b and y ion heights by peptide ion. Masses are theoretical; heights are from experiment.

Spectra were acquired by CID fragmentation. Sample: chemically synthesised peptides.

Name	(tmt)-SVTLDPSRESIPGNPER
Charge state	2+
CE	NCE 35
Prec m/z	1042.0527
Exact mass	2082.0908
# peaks
317.202, 1 b1; 401.214, 2 y3; 416.271, 3 b2; 499.749, 1 y9++
517.318, 3 b3; 630.402, 3 b4; 669.842, 43 y12++; 727.355, 5 y13++
745.429, 100 b5; 782.416, 2 y7; 784.928, 1 b13++; 834.421, 1 y15++
841.949, 1 b14++; 842.482, 2 b6; 869.448, 8 y8; 883.955, 1 y16++
890.476, 1 b15++; 954.997, 6 b16++; 998.490, 9 y9; 1085.615, 2 b8
1214.658, 4 b9; 1301.690, 2 b10; 1338.676, 82 y12; 1414.774, 6 b11
1453.703, 1 y13; 1682.891, 3 b14; 1908.986, 9 b16

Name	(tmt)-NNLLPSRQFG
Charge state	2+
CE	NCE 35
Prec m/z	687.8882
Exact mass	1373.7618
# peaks
344.213, 9 b1; 458.256, 19 b2; 459.264, 4 y8++; 507.267, 3 y4
512.809, 95 b7++; 571.340, 100 b3; 576.838, 17 b8++; 594.299, 3 y5
650.372, 26 b9++; 691.352, 4 y6; 781.477, 1 b5; 804.436, 23 y7
868.509, 4 b6; 917.520, 10 y8; 1024.610, 2 b7; 1031.563, 12 y9

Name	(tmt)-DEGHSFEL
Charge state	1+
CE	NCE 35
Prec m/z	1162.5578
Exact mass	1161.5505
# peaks
345.197, 5 b1; 474.240, 14 b2; 531.261, 10 b3; 632.304, 3 y5
668.320, 30 b4; 689.325, 3 y6; 755.352, 29 b5; 818.368, 11 y7
902.421, 27 b6; 1031.463, 100 b7